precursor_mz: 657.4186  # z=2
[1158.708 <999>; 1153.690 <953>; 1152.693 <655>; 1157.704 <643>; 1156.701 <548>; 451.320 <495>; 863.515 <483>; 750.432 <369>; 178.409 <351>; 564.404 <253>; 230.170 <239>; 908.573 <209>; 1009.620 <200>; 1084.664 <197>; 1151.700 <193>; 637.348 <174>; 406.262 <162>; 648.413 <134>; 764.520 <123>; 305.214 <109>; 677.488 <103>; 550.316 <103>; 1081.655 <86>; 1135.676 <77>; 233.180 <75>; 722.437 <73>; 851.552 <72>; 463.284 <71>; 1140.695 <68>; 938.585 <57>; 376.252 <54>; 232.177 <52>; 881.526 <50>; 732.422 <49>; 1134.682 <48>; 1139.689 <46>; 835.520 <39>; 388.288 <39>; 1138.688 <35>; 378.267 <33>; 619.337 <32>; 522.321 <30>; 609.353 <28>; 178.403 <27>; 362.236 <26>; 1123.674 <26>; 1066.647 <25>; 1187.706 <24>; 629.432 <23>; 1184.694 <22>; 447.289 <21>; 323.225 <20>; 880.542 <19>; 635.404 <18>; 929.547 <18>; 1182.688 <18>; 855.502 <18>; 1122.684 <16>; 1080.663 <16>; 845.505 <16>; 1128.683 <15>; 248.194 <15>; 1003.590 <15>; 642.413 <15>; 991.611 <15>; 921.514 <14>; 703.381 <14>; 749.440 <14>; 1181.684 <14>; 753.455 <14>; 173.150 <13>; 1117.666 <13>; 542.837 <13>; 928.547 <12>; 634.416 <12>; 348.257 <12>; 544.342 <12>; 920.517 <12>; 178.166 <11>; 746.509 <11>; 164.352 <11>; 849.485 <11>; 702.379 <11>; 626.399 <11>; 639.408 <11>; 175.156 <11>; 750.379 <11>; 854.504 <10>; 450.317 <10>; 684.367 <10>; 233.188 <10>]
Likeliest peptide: (+304.21)-TGSSLLK(+304.21) (99%)
Modifications: a TMTpro tag on the N-terminus and a TMTpro tag on K7
Chemical formula: C46[13C]14H106N10[15N]4O17
Theoretical neutral mass: 1312.8211 Da
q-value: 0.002
Protein: WD repeat and HMG-box DNA-binding protein 1 (WDHD1, O75717)
Protein positions: 391-397
Taxon: Homo sapiens
Observed mass: 1312.823 Da
Order not fixed by the main ion series: none
Annotated peaks:
mz,ion
451.320,y1 +K(+304.21)
564.404,y2 +L
677.488,y3 +L
764.520,y4 +S
851.552,y5 +S
908.573,y6 +G
406.262,b1 +(+304.21)-T
463.284,b2 +G
550.316,b3 +S
637.348,b4 +S
750.432,b5 +L
863.515,b6 +L
746.509,y4-18
619.337,b4-18
732.422,b5-18
845.505,b6-18
378.267,a1
522.321,a3
609.353,a4
722.437,a5
835.520,a6
648.413,prec-18^2
305.214,intact tag

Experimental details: Source species: Homo sapiens. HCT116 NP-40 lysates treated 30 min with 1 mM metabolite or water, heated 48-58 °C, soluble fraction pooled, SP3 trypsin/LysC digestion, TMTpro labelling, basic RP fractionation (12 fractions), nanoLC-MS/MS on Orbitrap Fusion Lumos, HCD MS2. Experimental condition: strain: HCT116; material: cell lysate; extract: soluble fraction after 48-58 °C heat gradient; multiplexed treatments: water control, O-acetyl-ADP-ribose, ADP-ribose, nicotinamide, NAD, AMP (1 mM each). The protease used was trypsin. Instrument = Orbitrap Fusion Lumos; fragmentation = HCD.